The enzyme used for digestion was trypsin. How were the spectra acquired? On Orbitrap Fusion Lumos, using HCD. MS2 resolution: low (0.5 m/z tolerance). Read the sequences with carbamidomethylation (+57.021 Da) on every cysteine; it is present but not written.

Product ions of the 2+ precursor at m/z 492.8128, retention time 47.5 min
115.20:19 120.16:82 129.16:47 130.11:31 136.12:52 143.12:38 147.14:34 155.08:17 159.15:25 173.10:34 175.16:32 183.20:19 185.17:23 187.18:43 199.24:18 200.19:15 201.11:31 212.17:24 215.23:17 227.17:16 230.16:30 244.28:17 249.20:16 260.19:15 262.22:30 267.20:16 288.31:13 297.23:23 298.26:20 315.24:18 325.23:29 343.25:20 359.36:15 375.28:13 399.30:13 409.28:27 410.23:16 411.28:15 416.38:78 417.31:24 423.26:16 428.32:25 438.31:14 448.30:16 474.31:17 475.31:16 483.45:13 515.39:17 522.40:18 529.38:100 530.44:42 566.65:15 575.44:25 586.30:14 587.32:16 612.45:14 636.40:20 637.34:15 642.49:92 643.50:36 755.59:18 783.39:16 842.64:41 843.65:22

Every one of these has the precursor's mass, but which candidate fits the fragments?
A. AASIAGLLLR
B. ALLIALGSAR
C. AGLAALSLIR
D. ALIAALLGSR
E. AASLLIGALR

E (AASLLIGALR). Totals of matched b and y ions: 8 for A, 4 for B, 4 for C, 4 for D and 11 for E.

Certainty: firm
Labelled peaks: 175.16 is y1; 288.31 is y2; 359.36 is y3; 416.38 is y4; 529.38 is y5; 642.49 is y6; 755.59 is y7; 842.64 is y8; 143.12 is b2; 230.16 is b3; 343.25 is b4; 399.30 is y4-NH3; 212.17 is b3-H2O; 325.23 is b4-H2O; 438.31 is b5-H2O; 115.20 is a2; 315.24 is a4; 417.31 is y4 isotope; 530.44 is y5 isotope; 643.50 is y6 isotope; 843.65 is y8 isotope